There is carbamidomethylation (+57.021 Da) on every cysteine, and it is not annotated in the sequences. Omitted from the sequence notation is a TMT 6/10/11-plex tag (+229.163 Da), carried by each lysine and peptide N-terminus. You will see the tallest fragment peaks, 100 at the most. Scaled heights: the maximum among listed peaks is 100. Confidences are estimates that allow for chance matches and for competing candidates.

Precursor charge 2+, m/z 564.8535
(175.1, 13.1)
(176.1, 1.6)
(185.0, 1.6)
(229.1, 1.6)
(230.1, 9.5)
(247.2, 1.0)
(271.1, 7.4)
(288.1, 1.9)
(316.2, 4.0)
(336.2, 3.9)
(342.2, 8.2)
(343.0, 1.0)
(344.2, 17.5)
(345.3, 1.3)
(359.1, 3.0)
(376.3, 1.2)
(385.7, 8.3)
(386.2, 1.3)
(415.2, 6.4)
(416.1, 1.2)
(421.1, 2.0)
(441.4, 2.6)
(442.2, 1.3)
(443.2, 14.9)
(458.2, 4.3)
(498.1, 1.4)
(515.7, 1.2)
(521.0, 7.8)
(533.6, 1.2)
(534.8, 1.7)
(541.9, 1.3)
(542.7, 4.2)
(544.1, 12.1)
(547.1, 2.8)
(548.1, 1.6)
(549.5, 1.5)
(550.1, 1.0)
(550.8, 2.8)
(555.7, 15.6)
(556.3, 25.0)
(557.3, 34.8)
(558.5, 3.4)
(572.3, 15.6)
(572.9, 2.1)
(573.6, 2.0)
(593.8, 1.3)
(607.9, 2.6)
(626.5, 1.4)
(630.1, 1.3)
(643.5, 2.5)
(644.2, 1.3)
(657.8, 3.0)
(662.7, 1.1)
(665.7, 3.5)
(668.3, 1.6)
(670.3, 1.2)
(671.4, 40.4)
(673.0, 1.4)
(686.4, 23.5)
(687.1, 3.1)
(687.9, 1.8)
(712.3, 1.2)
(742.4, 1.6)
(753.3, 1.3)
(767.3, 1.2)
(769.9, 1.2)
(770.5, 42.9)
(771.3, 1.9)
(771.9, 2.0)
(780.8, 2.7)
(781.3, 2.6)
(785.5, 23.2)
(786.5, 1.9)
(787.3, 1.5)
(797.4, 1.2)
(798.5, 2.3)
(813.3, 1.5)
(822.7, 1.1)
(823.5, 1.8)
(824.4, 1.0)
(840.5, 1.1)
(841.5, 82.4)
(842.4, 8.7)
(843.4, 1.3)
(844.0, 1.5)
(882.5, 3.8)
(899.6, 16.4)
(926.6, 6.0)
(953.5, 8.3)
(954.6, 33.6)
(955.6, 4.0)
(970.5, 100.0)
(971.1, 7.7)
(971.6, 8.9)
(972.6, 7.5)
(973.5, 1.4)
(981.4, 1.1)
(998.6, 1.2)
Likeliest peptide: NVEVVAIR [confident]
Mods: only the fixed ones
Calculated mass: 1127.6865 Da
Precursor error: +5.2 ppm
Share of listed intensity explained: 58%
Bonds covered: 7 of 7
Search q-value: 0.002
Precursor neutral mass: 1127.692 Da
Order not shown by the fragments: none
Interpreted peaks: 175.1 = y1, 230.1 = y4 2+, 271.1 = y2-NH3, 316.2 = a1, 342.2 = y3-NH3, 344.2 = b1, 359.1 = y3, 415.2 = a2, 441.4 = y4-NH3, 443.2 = b2, 458.2 = y4, 555.7 = precursor-H2O 2+, 557.3 = y5, 572.3 = b3, 643.5 = a4, 671.4 = b4, 686.4 = y6, 770.5 = b5, 771.3 = b5 isotope, 785.5 = y7, 786.5 = y7 isotope, 841.5 = b6, 842.4 = b6 isotope, 926.6 = a7, 954.6 = b7, 955.6 = b7 isotope

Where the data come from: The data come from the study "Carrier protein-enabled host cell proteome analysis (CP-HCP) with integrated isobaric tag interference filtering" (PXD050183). The origin of the sample is Escherichia coli. Conditions of this sample: strain: DH5-alpha; material: cell lysate digest; medium: LB broth. The protease here was trypsin. How were the spectra acquired? On Orbitrap Fusion, using CID. Fragment m/z values are accurate only to about 0.5.